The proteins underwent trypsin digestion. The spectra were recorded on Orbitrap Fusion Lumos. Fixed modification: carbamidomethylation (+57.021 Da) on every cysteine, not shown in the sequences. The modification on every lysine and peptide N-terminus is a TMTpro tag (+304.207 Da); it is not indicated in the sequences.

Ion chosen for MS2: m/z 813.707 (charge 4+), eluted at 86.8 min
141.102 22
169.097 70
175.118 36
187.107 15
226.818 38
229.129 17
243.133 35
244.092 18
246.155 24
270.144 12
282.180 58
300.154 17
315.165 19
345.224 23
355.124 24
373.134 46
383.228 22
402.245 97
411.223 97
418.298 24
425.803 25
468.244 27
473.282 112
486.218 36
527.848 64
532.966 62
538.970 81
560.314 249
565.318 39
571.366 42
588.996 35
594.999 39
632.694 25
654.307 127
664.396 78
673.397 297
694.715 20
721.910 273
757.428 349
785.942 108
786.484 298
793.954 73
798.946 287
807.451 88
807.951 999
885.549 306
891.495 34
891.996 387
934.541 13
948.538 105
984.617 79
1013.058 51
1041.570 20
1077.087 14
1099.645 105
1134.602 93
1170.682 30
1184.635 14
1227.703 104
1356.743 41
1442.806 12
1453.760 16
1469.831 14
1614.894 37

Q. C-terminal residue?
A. The residue is arginine (R).

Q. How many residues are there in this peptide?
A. The peptide is 27 residues long.

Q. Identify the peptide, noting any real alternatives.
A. IKGFSGEDATPALEGADVVLISAGVAR, very high

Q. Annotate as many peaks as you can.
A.
141.102,internal PA-CO
169.097,internal PA
175.118,y1
229.129,y2-NH3
243.133,internal LE
244.092,internal GAD
246.155,y2
270.144,internal ATP
282.180,internal PAL
300.154,internal LEG
315.165,internal SAGV
345.224,y3
373.134,internal GEDA
383.228,internal TPAL
402.245,y4
411.223,internal PALE
418.298,b1
425.803,b2++
468.244,internal PALEG
473.282,y5
527.848,b4++
560.314,y6
571.366,b5++
664.396,b7++
673.397,y7
721.910,b8++
757.428,b9++
786.484,y8
798.946,b10-H2O++
807.951,b10++
885.549,y9
891.996,b12++
948.538,b13++
984.617,y10
1013.058,b14++
1041.570,b15++
1077.087,b16++
1099.645,y11
1134.602,b17++
1170.682,y12
1227.703,y13
1356.743,y14
1442.806,b8
1469.831,y15
1614.894,b10

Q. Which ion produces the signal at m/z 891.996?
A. The peak at m/z 891.996 is the ion b12++, which here means the first 12 residues (IKGFSGEDATPA), charge 2+.

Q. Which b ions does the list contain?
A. b1, b2, b4, b5, b7, b8, b9, b10, b12, b13, b14, b15, b16 and b17.